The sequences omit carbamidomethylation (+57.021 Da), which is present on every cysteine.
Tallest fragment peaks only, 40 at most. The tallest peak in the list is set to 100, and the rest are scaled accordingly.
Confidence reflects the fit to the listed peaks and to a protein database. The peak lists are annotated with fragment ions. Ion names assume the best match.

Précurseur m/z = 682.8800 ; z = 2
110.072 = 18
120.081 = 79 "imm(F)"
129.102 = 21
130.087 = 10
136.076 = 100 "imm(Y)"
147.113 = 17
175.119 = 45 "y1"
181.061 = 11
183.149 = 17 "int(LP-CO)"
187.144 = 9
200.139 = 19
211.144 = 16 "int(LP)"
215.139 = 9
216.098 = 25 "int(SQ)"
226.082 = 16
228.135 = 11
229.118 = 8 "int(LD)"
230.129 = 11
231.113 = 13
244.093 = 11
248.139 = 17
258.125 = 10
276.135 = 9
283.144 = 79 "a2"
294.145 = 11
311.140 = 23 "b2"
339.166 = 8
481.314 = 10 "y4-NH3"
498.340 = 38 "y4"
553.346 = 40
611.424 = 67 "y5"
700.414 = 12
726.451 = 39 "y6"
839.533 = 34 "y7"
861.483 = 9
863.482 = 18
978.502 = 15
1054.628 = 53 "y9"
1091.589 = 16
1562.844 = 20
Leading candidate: YFSQLDLPLIR
Probability: 99%
Molecular formula: C65H101N15O17; Theoretical neutral mass: 1363.7500 Da; Mass error: -3.3 ppm; Intensity explained: 64%; Bonds covered: 6 of 10; Protein match: Carbohydrate sulfotransferase (LOC118273467, A0A9R0DAE9); Residues: 281-291; Organism: Spodoptera frugiperda; Order not shown by the fragments: Y1-F2, S3-Q4, P8-I10

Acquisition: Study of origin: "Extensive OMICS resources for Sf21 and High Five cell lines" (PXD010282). Species listed for the study: Spodoptera frugiperda and Trichoplusia ni. Sample details: strain: Sf21; material: cells; extract: tryptic peptides, high pH reversed-phase prefractionated; method: MaxQuant Andromeda peak list, HCD FTMS. Proteins were subjected to digestion with trypsin. Peaks come from MaxQuant's processed lists, in which most multiply charged fragments are given as 1+.